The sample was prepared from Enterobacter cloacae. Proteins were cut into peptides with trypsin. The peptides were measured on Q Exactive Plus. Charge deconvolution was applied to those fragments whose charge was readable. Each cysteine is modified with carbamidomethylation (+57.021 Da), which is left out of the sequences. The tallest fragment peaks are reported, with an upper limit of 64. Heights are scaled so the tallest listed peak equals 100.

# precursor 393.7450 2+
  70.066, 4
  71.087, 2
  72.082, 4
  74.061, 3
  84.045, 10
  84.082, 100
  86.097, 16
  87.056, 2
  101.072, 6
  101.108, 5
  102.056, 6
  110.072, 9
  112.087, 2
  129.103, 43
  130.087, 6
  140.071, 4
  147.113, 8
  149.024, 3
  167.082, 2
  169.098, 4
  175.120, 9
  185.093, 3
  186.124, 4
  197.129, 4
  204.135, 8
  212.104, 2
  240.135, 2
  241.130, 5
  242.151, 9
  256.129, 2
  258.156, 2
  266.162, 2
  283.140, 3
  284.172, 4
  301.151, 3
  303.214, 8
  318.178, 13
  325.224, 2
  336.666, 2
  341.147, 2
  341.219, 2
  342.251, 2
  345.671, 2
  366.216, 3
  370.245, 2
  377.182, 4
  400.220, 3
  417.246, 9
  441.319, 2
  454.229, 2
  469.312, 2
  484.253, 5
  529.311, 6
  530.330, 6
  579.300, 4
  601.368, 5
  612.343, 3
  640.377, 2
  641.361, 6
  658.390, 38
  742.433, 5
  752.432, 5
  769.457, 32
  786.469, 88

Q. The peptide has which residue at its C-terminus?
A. K = lysine.

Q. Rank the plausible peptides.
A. KGAIVNGK - 99%

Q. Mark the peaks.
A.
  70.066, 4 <n/a>
  71.087, 2 <n/a>
  72.082, 4 <Imm-V>
  74.061, 3 <n/a>
  84.045, 10 <n/a>
  84.082, 100 <Imm-K-NH3>
  86.097, 16 <Imm-L/I>
  87.056, 2 <Imm-N>
  101.072, 6 <n/a>
  101.108, 5 <a1>
  102.056, 6 <n/a>
  110.072, 9 <n/a>
  112.087, 2 <n/a>
  129.103, 43 <y1-H2O>
  130.087, 6 <y1-NH3>
  140.071, 4 <n/a>
  147.113, 8 <y1>
  149.024, 3 <n/a>
  167.082, 2 <n/a>
  169.098, 4 <b2-NH3>
  175.120, 9 <n/a>
  185.093, 3 <n/a>
  186.124, 4 <b2>
  197.129, 4 <n/a>
  204.135, 8 <y2>
  212.104, 2 <n/a>
  240.135, 2 <b3-NH3>
  241.130, 5 <n/a>
  242.151, 9 <int(GAI)>
  256.129, 2 <n/a>
  258.156, 2 <n/a>
  266.162, 2 <n/a>
  283.140, 3 <n/a>
  284.172, 4 <n/a>
  301.151, 3 <y3-NH3>
  303.214, 8 <n/a>
  318.178, 13 <y3>
  325.224, 2 <n/a>
  336.666, 2 <n/a>
  341.147, 2 <n/a>
  341.219, 2 <int(GAIV)>
  342.251, 2 <a4>
  345.671, 2 <n/a>
  366.216, 3 <n/a>
  370.245, 2 <b4>
  377.182, 4 <n/a>
  400.220, 3 <y4-NH3>
  417.246, 9 <y4>
  441.319, 2 <a5>
  454.229, 2 <n/a>
  469.312, 2 <b5>
  484.253, 5 <n/a>
  529.311, 6 <n/a>
  530.330, 6 <y5>
  579.300, 4 <n/a>
  601.368, 5 <y6>
  612.343, 3 <n/a>
  640.377, 2 <b7>
  641.361, 6 <y7-NH3>
  658.390, 38 <y7>
  742.433, 5 <n/a>
  752.432, 5 <n/a>
  769.457, 32 <n/a>
  786.469, 88 <n/a>

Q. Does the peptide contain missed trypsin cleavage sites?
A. Missed cleavages: 1; C-terminal to K1.